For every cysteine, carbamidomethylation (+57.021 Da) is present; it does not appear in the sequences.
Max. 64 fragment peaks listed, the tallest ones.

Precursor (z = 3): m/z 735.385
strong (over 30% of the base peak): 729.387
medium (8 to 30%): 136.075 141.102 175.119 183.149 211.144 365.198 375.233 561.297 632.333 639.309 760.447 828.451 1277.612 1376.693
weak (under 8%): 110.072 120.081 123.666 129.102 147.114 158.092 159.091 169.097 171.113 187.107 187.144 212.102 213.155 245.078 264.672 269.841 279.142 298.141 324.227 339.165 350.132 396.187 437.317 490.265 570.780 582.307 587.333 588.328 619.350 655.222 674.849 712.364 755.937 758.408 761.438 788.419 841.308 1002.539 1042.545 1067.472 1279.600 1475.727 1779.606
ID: PLLLWHGETDDVVPAADSLR
How sure: firm
Molecular formula: C99H154N26O31
Calculated mass: 2203.1273 Da
Explained intensity: 73%
Cleavages seen: 12 of 19
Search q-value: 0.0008
Measured neutral mass: 2203.133 Da
What each peak is: 175.119 [y1 +R], 375.233 [y3 +SL], 490.265 [y4 +D], 561.297 [y5 +A], 632.333 [y6 +A], 729.387 [y7 +P], 365.198 [y7^2], 828.451 [y8 +V], 1042.545 [y10 +DV], 211.144 [b2 +PL], 324.227 [b3 +L], 760.447 [b6 +LWH], 1277.612 [b11], 639.309 [b11^2], 1376.693 [b12 +V], 158.092 [y1-NH3], 712.364 [y7-NH3], 570.780 [y11-NH3^2], 183.149 [a2], 141.102 [internal-PA-CO], 169.097 [internal-PA], 110.072 [H immonium], 159.091 [W immonium]

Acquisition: Proteins were proteolysed with trypsin. Setup: Q Exactive, HCD.